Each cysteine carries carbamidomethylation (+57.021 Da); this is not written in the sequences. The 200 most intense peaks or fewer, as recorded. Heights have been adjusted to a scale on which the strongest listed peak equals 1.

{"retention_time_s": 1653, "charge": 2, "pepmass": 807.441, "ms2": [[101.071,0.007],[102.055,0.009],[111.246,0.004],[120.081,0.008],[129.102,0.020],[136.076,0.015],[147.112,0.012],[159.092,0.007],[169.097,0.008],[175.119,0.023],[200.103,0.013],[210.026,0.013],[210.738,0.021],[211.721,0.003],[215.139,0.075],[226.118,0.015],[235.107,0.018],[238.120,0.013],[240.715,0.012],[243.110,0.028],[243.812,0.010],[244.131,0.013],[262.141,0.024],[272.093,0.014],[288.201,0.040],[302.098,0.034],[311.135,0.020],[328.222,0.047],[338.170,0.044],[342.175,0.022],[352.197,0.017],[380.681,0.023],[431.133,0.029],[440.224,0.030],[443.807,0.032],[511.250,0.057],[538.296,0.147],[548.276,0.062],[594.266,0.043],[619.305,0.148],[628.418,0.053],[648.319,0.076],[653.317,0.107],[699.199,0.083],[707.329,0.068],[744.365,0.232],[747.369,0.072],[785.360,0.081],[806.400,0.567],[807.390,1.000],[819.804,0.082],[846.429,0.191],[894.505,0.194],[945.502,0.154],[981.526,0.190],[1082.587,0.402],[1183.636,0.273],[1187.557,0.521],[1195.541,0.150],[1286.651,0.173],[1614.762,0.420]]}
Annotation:
- 147.11: y1
- 262.14: y2
- 548.28: y5
- 619.31: y6
- 747.37: y7
- 846.43: y8
- 945.50: y9
- 1286.65: y12
- 215.14: b2
- 328.22: b3
- 129.10: y1-H2O
- 244.13: y2-H2O
- 342.18: VNQ internal
- 101.07: immonium Q
Likeliest peptide: TIIVNQVVQANATDK [fairly confident]
Elemental formula: C69H120N20O24; Intensity explained: 16%; Cleavages seen: 9 of 14; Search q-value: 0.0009; Neutral mass: 1612.867 Da; Residues whose order the peaks leave open: T1-I2, V4-Q6, N11-T13

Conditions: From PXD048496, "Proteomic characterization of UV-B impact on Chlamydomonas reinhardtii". The biological material was derived from Chlamydomonas reinhardtii. Sample details: material: cells, membrane-enriched pellet; treatment: UV-B; time: 16 h; medium: High Salt Medium. The protease here was trypsin. The experiment used Q Exactive HF as its mass spectrometer.